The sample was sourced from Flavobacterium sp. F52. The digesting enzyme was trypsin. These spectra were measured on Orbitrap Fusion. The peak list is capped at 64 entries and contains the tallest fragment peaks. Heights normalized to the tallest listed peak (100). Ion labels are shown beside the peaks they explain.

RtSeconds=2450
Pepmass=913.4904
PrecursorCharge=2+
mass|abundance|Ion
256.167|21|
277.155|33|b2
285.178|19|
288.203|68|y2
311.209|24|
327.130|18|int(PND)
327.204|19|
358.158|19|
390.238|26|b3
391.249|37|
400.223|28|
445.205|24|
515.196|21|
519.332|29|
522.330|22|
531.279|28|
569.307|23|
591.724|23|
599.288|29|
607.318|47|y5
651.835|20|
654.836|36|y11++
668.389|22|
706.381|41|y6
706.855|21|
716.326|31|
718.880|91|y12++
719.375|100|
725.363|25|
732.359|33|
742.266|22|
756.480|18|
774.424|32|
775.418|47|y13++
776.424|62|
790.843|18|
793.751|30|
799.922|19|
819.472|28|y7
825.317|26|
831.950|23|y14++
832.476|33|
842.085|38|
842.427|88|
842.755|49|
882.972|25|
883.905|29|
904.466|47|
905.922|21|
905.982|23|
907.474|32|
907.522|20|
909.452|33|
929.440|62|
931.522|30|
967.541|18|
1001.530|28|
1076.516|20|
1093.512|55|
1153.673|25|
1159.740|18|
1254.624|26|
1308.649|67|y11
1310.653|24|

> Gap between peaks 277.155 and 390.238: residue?
The observed gap, 113.083, agrees with the residue mass of leucine or isoleucine (L/I), 113.084.

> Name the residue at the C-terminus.
Arginine, i.e. R.

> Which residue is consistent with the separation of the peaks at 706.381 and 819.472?
The gap equals 113.091 and corresponds to leucine or isoleucine (L/I), which has a residue mass of 113.084.

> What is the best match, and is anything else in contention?
YILKPNDYLVGFDIR
Assignment confidence: 0.99
Also possible: none

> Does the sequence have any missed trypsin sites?
None.

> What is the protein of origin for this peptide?
Membrane protein insertase YidC (yidC, A0ABY0LIV7, Flavobacterium anhuiense), residues 194 to 208.

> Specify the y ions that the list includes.
y2, y5, y6, y7, y11, y12, y13 and y14.